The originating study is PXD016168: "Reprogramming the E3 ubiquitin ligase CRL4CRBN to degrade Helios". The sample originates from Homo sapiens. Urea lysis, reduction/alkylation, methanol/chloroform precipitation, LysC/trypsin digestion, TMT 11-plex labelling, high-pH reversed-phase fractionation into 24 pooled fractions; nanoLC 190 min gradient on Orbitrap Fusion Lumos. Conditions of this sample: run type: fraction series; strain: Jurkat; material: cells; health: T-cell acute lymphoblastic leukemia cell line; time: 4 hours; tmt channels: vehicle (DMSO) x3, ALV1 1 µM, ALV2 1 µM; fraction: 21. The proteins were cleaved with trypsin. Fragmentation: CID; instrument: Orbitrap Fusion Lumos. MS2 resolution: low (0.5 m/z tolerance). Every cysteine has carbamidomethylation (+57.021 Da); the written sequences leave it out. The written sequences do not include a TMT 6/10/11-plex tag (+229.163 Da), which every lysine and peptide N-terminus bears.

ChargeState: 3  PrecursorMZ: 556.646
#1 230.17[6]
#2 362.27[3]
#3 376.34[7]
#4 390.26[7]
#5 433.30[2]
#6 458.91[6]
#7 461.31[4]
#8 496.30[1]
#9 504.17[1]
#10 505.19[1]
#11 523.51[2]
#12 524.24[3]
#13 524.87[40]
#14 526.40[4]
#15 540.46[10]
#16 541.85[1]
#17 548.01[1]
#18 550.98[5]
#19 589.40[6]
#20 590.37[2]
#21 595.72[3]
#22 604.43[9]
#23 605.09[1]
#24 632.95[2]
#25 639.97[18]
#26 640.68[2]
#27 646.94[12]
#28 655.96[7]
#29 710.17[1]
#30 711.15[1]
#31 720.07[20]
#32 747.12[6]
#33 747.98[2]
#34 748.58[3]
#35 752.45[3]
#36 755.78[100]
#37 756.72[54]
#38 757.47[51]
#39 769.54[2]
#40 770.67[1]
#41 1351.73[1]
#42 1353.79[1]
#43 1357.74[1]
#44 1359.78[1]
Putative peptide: CASGFLLAADGK [weak]
Explained peaks: a1 (362.27) | y1 (376.34) | b1 (390.26) | y7^2 (458.91) | b2 (461.31) | y8-H2O^2 (523.51) | b8^2 (524.87) | prec-H2O^3 (550.98) | y10^2 (604.43) | y11^2 (639.97) | b11^2 (646.94) | b5 (752.45)